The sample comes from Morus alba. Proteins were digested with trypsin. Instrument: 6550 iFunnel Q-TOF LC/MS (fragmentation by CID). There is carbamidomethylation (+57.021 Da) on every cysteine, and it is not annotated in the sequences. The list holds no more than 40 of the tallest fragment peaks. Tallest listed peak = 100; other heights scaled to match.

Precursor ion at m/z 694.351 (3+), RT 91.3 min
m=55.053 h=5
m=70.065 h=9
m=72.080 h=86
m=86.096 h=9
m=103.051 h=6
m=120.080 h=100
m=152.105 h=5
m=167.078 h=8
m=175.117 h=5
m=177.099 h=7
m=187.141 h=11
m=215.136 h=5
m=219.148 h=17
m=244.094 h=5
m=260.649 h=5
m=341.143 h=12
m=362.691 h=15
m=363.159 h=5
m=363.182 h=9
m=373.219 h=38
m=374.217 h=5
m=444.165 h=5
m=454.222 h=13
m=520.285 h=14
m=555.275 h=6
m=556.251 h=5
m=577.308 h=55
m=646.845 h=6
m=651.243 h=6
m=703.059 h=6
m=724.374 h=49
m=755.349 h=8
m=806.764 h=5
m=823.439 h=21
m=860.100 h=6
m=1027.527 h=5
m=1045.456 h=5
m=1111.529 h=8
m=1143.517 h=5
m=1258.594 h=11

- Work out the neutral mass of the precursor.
  A neutral mass of 2080.031 Da follows from (m/z − 1.00728) × 3.

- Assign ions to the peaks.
  120.080 → imm F
72.080 → imm V
577.308 → y(5)
724.374 → y(6)
373.219 → y(3)
823.439 → y(7)
362.691 → y(6)(2+)
520.285 → y(4)
341.143 → int(PNE)
187.141 → a(2)
1258.594 → b(12)
86.096 → imm L/I
70.065 → imm P
1111.529 → b(11)
555.275 → b(5)
260.649 → y(4)(2+)
244.094 → int(NE)
215.136 → b(2)
1027.527 → y(9)
175.117 → y(1)

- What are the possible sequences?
  ITPNELAEADGFVFGFPTR
P(correct): 99%
Lower-ranked matches: none close

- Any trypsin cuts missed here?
  None were missed.

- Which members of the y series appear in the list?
  y1, y3, y4, y5, y6, y7 and y9.

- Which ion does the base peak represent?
  That's imm F at m/z 120.080, in other words the immonium ion of phenylalanine.

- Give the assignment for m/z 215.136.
  The annotation at m/z 215.136 is b(2), which stands for the first 2 residues (IT), charge 1+.